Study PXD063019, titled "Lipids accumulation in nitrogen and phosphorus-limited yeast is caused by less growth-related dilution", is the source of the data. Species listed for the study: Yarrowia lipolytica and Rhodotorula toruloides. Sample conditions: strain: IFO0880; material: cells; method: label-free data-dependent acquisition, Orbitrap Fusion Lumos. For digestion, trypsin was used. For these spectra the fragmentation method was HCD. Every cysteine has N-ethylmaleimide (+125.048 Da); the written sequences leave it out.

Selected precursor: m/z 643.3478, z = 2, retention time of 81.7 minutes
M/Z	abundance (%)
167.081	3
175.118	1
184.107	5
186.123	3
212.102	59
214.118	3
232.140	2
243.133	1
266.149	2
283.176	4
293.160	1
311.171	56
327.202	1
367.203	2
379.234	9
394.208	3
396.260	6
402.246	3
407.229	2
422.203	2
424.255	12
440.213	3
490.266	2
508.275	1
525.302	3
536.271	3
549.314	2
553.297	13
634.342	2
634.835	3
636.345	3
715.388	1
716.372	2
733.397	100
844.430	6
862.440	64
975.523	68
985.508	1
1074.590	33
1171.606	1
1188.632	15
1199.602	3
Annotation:
175.118 y1
184.107 a2
186.123 internal NV-CO
212.102 b2
214.118 internal NV
232.140 y2
243.133 internal IE
283.176 a3
293.160 b3-H2O
311.171 b3
327.202 internal NVI
367.203 y7(2+)
396.260 a4
402.246 y4
407.229 b4-NH3
424.255 b4
525.302 a5
536.271 b5-NH3
549.314 y5
553.297 b5
634.342 p-H2O(2+)
634.835 p-NH3(2+)
636.345 y6
715.388 y7-H2O
716.372 y7-NH3
733.397 y7
844.430 y8-H2O
862.440 y8
975.523 y9
1074.590 y10
1171.606 y11-NH3
1188.632 y11
Best candidate: PNVIEPSFGIGR
Confidence in the match: 99%
Modifications: none; Monoisotopic mass: 1284.6826 Da; Cleavages seen: 10 of 11; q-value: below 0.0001; Measured neutral mass: 1284.681 Da; Cleavage: one end was not made by the enzyme